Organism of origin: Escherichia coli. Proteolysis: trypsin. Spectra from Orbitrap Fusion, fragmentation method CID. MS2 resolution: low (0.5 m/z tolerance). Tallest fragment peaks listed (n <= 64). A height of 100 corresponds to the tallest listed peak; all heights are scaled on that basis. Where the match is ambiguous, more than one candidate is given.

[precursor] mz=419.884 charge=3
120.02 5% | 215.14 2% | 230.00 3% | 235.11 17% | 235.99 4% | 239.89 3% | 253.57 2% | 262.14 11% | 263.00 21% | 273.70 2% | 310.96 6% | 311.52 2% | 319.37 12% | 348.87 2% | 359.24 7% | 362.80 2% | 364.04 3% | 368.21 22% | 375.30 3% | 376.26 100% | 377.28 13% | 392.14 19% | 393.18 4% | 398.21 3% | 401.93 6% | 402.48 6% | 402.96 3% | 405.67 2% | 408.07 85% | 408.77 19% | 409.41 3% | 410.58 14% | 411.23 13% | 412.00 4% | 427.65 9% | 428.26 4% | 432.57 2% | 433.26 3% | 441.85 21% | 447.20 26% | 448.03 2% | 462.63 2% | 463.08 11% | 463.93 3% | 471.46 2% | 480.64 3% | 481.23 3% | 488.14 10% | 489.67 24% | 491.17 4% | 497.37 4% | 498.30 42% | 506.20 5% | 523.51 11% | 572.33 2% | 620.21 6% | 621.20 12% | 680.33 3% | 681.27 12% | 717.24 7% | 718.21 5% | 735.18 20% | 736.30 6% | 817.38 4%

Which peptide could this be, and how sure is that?
* DFGSVDNFK[TMT6plex] | confident

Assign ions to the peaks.
120.02 imm(F), 235.11 a2+, 262.14 y2++, 263.00 b2+, 319.37 y3++, 376.26 y1+, 377.28 y1+ isotope, 441.85 b8++, 488.14 b5-H2O+, 498.30 y7++, 506.20 b5+, 523.51 y2+, 621.20 b6+, 735.18 b7+, 736.30 b7+ isotope

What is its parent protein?
Superoxide dismutase [Mn] (sodA, P66828), residues 106 to 114.

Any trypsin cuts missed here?
None were missed.

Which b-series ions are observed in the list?
b2, b5, b6, b7 and b8.